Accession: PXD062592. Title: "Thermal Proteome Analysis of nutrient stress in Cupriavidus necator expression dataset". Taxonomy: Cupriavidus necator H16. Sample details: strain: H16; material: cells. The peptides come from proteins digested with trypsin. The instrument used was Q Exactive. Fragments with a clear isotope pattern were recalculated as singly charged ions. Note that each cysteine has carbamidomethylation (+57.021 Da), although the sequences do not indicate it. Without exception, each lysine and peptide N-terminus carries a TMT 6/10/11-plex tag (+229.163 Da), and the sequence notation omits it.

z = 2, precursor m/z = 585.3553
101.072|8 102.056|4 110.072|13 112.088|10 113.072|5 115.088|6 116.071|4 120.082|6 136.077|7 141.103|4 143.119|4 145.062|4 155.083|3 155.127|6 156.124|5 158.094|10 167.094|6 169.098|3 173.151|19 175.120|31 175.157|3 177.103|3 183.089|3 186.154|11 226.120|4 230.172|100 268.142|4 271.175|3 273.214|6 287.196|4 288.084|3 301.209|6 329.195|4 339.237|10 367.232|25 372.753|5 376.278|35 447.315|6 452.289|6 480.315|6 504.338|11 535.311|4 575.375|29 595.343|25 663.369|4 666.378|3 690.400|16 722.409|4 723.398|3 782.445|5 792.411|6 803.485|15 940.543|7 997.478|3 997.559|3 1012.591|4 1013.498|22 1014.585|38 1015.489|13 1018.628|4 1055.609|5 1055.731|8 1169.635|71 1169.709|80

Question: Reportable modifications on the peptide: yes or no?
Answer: Negative.

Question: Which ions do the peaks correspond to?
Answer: 376.278 (y1 +K) | 447.315 (y2 +A) | 504.338 (y3 +G) | 575.375 (y4 +A) | 690.400 (y5 +D) | 803.485 (y6 +L) | 367.232 (b1 +H) | 480.315 (b2 +L) | 595.343 (b3 +D) | 666.378 (b4 +A) | 723.398 (b5 +G) | 339.237 (a1) | 1169.709 (precursor) | 110.072 (H immonium) | 230.172 (cleaved tag)

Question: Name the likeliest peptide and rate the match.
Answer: HLDAGAK (confidence 99%)

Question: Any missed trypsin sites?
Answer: No missed sites.